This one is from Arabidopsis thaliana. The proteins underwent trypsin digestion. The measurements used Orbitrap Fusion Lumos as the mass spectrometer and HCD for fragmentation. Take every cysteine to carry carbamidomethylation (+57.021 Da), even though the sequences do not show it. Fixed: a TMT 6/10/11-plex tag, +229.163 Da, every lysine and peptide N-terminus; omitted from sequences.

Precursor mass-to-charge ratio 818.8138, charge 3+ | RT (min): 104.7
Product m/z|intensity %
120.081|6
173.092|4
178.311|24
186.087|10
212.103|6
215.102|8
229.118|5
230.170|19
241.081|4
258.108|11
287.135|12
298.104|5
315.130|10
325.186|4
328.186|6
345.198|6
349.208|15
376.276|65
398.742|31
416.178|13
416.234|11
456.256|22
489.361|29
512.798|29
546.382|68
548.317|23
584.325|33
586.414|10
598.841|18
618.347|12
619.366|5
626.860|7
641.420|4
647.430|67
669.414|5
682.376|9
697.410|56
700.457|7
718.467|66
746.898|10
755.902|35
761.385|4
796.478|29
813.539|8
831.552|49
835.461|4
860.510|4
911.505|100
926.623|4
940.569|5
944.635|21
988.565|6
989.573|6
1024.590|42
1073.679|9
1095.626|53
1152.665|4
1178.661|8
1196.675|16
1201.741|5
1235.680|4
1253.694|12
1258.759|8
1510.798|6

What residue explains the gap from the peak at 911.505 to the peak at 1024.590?
The separation is 113.085, consistent with leucine or isoleucine (L/I) at residue mass 113.084.

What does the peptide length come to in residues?
It has 20 residues.

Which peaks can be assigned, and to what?
y1 +K = 376.276, y2 +I = 489.361, y3 +G = 546.382, y4 +T = 647.430, y5 +A = 718.467, y6 +L = 831.552, y7 +I = 944.635, y8 +E = 1073.679, y9 +Q = 1201.741, y10 +G = 1258.759, b1 +D = 345.198, b2 +A = 416.234, b4 +PA = 584.325, b5 +L = 697.410, b6 +V = 796.478, b7 +D = 911.505, b8 +L = 1024.590, b9 +A = 1095.626, b10 +T = 1196.675, b11 +G = 1253.694, b13 +QE = 1510.798, y5-H2O = 700.457, y6-H2O = 813.539, y7-H2O = 926.623, b10-H2O = 1178.661, b11-H2O = 1235.680, a5 = 669.414, internal AT = 173.092, internal GQ = 186.087, internal VD = 215.102, internal DL = 229.118, internal QE = 258.108, internal TGQ = 287.135, internal GQE = 315.130, internal LVD = 328.186, internal TGQE = 416.178, tag ion = 230.170

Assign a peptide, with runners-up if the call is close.
DAPALVDLATGQEILATGIK (confidence 99%)

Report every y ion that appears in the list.
y1, y2, y3, y4, y5, y6, y7, y8, y9 and y10.

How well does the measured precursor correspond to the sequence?
We calculate m/z 818.8122, so the error is +2.0 ppm.

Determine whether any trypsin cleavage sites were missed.
It has none.